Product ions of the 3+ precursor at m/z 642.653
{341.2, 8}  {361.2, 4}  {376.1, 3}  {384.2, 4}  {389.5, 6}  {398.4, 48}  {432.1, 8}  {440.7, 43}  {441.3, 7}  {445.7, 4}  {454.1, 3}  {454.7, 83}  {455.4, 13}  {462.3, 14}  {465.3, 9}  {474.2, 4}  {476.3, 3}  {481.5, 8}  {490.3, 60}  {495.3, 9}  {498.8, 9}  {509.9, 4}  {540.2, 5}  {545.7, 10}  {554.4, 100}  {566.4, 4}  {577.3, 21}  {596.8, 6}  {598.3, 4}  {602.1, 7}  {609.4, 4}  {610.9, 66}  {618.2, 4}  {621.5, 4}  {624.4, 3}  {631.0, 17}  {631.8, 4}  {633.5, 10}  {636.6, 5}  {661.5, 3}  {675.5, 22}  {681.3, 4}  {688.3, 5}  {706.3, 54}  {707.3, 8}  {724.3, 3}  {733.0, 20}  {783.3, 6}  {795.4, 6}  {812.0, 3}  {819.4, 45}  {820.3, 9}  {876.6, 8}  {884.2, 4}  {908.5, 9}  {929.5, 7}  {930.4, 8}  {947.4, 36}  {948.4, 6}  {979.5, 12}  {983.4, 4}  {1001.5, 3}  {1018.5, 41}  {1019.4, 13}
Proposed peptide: [+229.1629]-QHADNIAQLEDTGER
Match confidence: 0.98
Modifications: a TMT 6/10/11-plex tag on the N-terminus | Chemical formula: C76[13C]4H129N24[15N]O30 | Calculated mass: 1924.9442 Da | Share of listed intensity explained: 78% | Backbone bonds with an ion: 12 of 14 | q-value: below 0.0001 | Protein: Trim14 protein (Trim14, B2RYH2) | Observed mass: 1924.937 Da
Assigned peaks:
341.2 → b4^2
361.2 → y3
398.4 → b5^2
454.7 → b6^2
462.3 → y4
465.3 → y8-H2O^2
474.2 → y8^2
490.3 → b7^2
495.3 → b2
509.9 → y9^2
545.7 → b8-NH3^2 or b8-H2O^2
554.4 → b8^2
577.3 → y5
610.9 → b9^2
675.5 → b10^2
681.3 → b4
688.3 → y6-H2O
706.3 → y6
707.3 → y6 isotope
733.0 → b11^2
795.4 → b5
812.0 → b13^2
819.4 → y7
820.3 → y7 isotope
876.6 → b14^2
908.5 → b6
929.5 → y8-H2O
947.4 → y8
948.4 → y8 isotope
979.5 → b7
1001.5 → y9-NH3
1018.5 → y9
1019.4 → y9 isotope

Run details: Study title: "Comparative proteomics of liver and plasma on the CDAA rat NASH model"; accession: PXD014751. The sample was obtained from Rattus norvegicus. Experimental condition: strain: Han Wistar (RjHan:WI); time: 12 weeks on diet; diet: CDAA and CSAA animals mixed in one TMT plex. Cleavage enzyme: trypsin. Note that the data were acquired on Orbitrap Fusion Lumos with CID fragmentation. Expect fragment mass errors of up to 0.5 m/z.